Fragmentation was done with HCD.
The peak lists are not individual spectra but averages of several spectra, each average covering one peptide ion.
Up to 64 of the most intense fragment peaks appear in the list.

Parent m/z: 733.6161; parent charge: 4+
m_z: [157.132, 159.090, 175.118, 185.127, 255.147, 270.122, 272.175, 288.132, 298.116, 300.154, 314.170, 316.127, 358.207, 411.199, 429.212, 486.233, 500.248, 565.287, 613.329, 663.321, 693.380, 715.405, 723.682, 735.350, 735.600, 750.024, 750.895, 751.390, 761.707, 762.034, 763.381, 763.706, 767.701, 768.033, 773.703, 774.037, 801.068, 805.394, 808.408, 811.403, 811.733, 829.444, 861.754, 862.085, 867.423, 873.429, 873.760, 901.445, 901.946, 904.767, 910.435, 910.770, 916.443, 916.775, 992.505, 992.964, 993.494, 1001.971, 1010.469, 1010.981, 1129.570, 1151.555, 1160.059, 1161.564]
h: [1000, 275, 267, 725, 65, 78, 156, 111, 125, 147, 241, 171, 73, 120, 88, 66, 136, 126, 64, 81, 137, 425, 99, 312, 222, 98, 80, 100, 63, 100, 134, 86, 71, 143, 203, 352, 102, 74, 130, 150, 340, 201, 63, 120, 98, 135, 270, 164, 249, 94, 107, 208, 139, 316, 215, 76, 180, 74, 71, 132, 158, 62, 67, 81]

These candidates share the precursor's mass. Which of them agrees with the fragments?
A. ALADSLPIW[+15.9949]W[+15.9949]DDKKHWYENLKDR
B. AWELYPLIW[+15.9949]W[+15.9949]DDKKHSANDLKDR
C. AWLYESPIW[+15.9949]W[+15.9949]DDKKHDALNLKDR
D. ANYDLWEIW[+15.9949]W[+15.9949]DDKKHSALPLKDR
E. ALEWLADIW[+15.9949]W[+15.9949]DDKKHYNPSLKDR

Selected: E, ALEWLADIW[+15.9949]W[+15.9949]DDKKHYNPSLKDR.

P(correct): 0.95
Ions assigned: a2 = 157.132, immonium W = 159.090, y1 = 175.118, b2 = 185.127, internal-EW-CO = 288.132, internal-EW-H2O = 298.116, internal-LAD = 300.154, b3 = 314.170, internal-EW = 316.127, y6^2 = 358.207, internal-LEW-H2O = 411.199, internal-LEW = 429.212, internal-WLAD = 486.233, b4 = 500.248, y9^2 = 565.287, b5 = 613.329, y11^2 = 693.380, y6 = 715.405, y17^3 = 750.024, y12^2 = 750.895, y12^2 iso1 = 751.390, y18^3 = 773.703, y18^3 iso1 = 774.037, y13^2 = 808.408, y19^3 = 811.403, y19^3 iso1 = 811.733, y7 = 829.444, y20^3 = 873.429, y20^3 iso1 = 873.760, b14^2 = 901.946, y21^3 = 916.443, y21^3 iso1 = 916.775, y8 = 992.505, y8 iso1 = 993.494, y15-NH3^2 = 1001.971, y15^2 = 1010.469, y15^2 iso1 = 1010.981, y9 = 1129.570, y18-NH3^2 = 1151.555, y18^2 = 1160.059